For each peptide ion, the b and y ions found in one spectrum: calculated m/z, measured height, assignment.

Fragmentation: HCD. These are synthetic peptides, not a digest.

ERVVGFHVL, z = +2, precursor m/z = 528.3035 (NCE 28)
231.170   6.0 [y2]
368.229   3.0 [y3]
413.222   100.0 [b7 2+]
462.756   32.0 [b8 2+]
463.782   3.0 [y8 2+]
484.288   1.0 [b4]
541.309   1.0 [b5]
688.378   21.0 [b6]
825.437   11.0 [b7]

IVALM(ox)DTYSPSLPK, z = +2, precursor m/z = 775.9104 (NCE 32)
147.113   7.0 [y1]
213.160   85.0 [b2]
244.166   100.0 [y2]
284.197   88.0 [b3]
357.250   9.0 [y3]
397.281   9.0 [b4]
444.282   3.0 [y4]
541.334   58.0 [y5]
544.316   3.0 [b5]
577.774   8.0 [y10 2+]
628.366   35.0 [y6]
634.316   5.0 [y11 2+]
659.343   2.0 [b6]
719.368   1.0 [y13 2+]
760.391   2.0 [b7]
791.430   28.0 [y7]
892.477   25.0 [y8]
923.454   1.0 [b8]
1007.504   54.0 [y9]
1010.486   1.0 [b9]
1154.540   31.0 [y10]
1267.624   11.0 [y11]
1338.661   19.0 [y12]

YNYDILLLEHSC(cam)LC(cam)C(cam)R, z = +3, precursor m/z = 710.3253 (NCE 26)
175.119   1.0 [y1]
278.114   47.0 [b2]
441.177   6.0 [b3]
495.180   2.0 [y3]
496.697   6.0 [y7 2+]
556.204   8.0 [b4]
561.218   8.0 [y8 2+]
608.264   1.0 [y4]
617.760   18.0 [y9 2+]
669.288   4.0 [b5]
674.302   34.0 [y10 2+]
730.844   63.0 [y11 2+]
768.295   5.0 [y5]
782.372   2.0 [b6]
787.386   35.0 [y12 2+]
844.899   53.0 [y13 2+]
855.327   13.0 [y6]
895.456   2.0 [b7]
926.431   100.0 [y14 2+]
983.453   29.0 [y15 2+]
992.386   13.0 [y7]
1121.428   13.0 [y8]
1234.513   8.0 [y9]
1347.597   4.0 [y10]

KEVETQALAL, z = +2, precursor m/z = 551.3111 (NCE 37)
132.102   82.0 [y1]
203.139   69.0 [y2]
258.145   8.0 [b2]
294.155   4.0 [b5 2+]
316.223   1.0 [y3]
357.213   14.0 [b3]
358.185   9.0 [b6 2+]
393.703   9.0 [b7 2+]
486.256   22.0 [b4]
587.304   19.0 [b5]
715.362   56.0 [b6]
786.399   100.0 [b7]
899.483   15.0 [b8]
970.520   3.0 [b9]

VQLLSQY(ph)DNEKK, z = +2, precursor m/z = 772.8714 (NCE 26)
147.113   6.0 [y1]
228.134   88.0 [b2]
275.208   8.0 [y2]
341.218   85.0 [b3]
404.250   3.0 [y3]
454.302   21.0 [b4]
518.293   10.0 [y4]
541.334   3.0 [b5]
546.224   8.0 [y8 2+]
602.766   11.0 [y9 2+]
633.320   6.0 [y5]
659.308   68.0 [y10 2+]
669.393   3.0 [b6]
723.337   12.0 [y11 2+]
876.350   18.0 [y6]
912.423   3.0 [b7]
1004.408   15.0 [y7]
1027.450   3.0 [b8]
1091.441   100.0 [y8]
1204.525   46.0 [y9]
1270.535   5.0 [b10]
1317.609   45.0 [y10]

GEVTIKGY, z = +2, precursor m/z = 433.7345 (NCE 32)
182.081   6.0 [y1]
187.071   73.0 [b2]
239.103   5.0 [y2]
286.140   5.0 [b3]
291.168   3.0 [y5 2+]
340.703   2.0 [y6 2+]
367.198   100.0 [y3]
387.187   2.0 [b4]
480.282   29.0 [y4]
581.329   45.0 [y5]
680.398   21.0 [y6]

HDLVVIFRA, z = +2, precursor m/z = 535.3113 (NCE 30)
253.093   100.0 [b2]
366.177   27.0 [b3]
393.224   6.0 [y3]
465.246   21.0 [b4]
490.787   8.0 [b8 2+]
506.309   17.0 [y4]
564.314   10.0 [b5]
605.377   50.0 [y5]
677.398   7.0 [b6]
704.445   41.0 [y6]
817.529   80.0 [y7]
824.466   3.0 [b7]
932.556   84.0 [y8]

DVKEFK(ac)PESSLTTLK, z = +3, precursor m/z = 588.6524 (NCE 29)
147.113   8.0 [y1]
215.103   12.0 [b2]
260.197   5.0 [y2]
343.198   7.0 [b3]
361.245   6.0 [y3]
395.211   10.0 [b6 2+]
443.737   2.0 [b7 2+]
462.292   12.0 [y4]
472.240   26.0 [b4]
488.271   77.0 [y9 2+]
508.258   2.0 [b8 2+]
573.324   8.0 [y10 2+]
619.309   31.0 [b5]
662.408   21.0 [y6]
749.440   63.0 [y7]
775.427   16.0 [y13 2+]
789.414   40.0 [b6]
878.483   19.0 [y8]
975.536   100.0 [y9]
1015.509   2.0 [b8]

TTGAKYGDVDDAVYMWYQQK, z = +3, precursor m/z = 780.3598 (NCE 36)
147.113   22.0 [y1]
203.103   59.0 [b2]
260.124   8.0 [b3]
275.171   40.0 [y2]
331.161   13.0 [b4]
403.230   40.0 [y3]
447.222   3.0 [b9 2+]
459.256   12.0 [b5]
504.735   5.0 [b10 2+]
562.249   39.0 [b11 2+]
566.293   100.0 [y4]
597.767   11.0 [b12 2+]
622.320   21.0 [b6]
679.341   7.0 [b7]
752.373   100.0 [y5]
794.368   32.0 [b8]
883.413   51.0 [y6]
893.436   16.0 [b9]
1008.463   12.0 [b10]
1046.476   57.0 [y7]
1123.490   30.0 [b11]
1145.545   9.0 [y8]
1194.527   39.0 [b12]
1293.596   15.0 [b13]

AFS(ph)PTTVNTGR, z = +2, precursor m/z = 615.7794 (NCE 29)
175.119   5.0 [y1]
219.113   19.0 [b2]
232.140   6.0 [y2]
333.188   8.0 [y3]
386.111   30.0 [b3]
423.227   22.0 [y8 2+]
447.231   32.0 [y4]
506.727   2.0 [y9 2+]
546.299   28.0 [y5]
647.347   42.0 [y6]
748.395   19.0 [y7]
845.448   100.0 [y8]
1012.446   11.0 [y9]

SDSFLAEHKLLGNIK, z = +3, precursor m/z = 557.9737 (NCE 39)
147.113   39.0 [y1]
203.066   100.0 [b2]
260.197   19.0 [y2]
290.098   26.0 [b3]
374.240   6.0 [y3]
393.266   3.0 [y7 2+]
431.261   31.0 [y4]
437.167   1.0 [b4]
461.795   38.0 [y8 2+]
526.317   7.0 [y9 2+]
544.345   28.0 [y5]
561.835   31.0 [y10 2+]
618.377   32.0 [y11 2+]
657.429   34.0 [y6]
691.911   8.0 [y12 2+]
735.427   13.0 [y13 2+]
785.524   23.0 [y7]
792.941   3.0 [y14 2+]
922.583   14.0 [y8]
1051.626   8.0 [y9]
1122.663   11.0 [y10]
1235.747   2.0 [y11]